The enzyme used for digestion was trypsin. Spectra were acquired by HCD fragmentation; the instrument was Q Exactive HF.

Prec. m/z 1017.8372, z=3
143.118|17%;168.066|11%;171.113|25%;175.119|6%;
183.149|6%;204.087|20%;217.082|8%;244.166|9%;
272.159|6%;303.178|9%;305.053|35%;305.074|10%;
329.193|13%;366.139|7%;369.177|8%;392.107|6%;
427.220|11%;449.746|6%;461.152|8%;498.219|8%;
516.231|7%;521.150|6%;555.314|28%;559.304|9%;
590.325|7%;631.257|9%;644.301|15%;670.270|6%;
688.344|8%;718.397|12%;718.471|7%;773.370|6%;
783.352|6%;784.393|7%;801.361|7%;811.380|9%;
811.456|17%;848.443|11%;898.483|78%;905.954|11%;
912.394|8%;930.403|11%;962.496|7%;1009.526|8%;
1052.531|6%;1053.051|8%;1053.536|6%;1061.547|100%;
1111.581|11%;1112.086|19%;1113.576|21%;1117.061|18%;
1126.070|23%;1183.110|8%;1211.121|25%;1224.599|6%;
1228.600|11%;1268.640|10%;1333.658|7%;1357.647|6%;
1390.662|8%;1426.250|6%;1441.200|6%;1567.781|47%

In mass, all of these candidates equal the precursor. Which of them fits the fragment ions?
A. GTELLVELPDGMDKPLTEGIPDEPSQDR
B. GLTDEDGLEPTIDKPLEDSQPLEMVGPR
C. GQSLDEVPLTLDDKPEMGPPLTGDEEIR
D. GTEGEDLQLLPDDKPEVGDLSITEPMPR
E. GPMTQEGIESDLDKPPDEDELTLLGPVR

The answer is B. Looking at matched b and y ions, we get 1 for A, 26 for B, 4 for C, 3 for D and 1 for E.

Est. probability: 99%
Interpreted peaks: 1061.547 y19^2, 898.483 y8, 1567.781 y14, 555.314 int. PTIDK, 171.113 b2, 1211.121 y22^2, 1126.070 y20^2, 1113.576 y10, 1117.061 y20-H2O^2, 143.118 a2, 329.193 y3, 427.220 int. PTID, 1228.600 y11, 930.403 b9, 905.954 y16^2, 848.443 y15^2, 1268.640 y23^2, 559.304 y5, 244.166 a3, 631.257 b6, 498.219 b5-H2O, 369.177 b4-H2O, 217.082 int. TD, 1390.662 b26^2, 912.394 b9-H2O, 461.152 int. TDED, 688.344 y6, 962.496 y17^2, 784.393 y14^2, 516.231 b5, 801.361 b8, 783.352 b8-H2O, 449.746 y8^2, 773.370 a8, 175.119 y1, 670.270 b7-H2O, 272.159 b3, 1357.647 y12, 1441.200 y26^2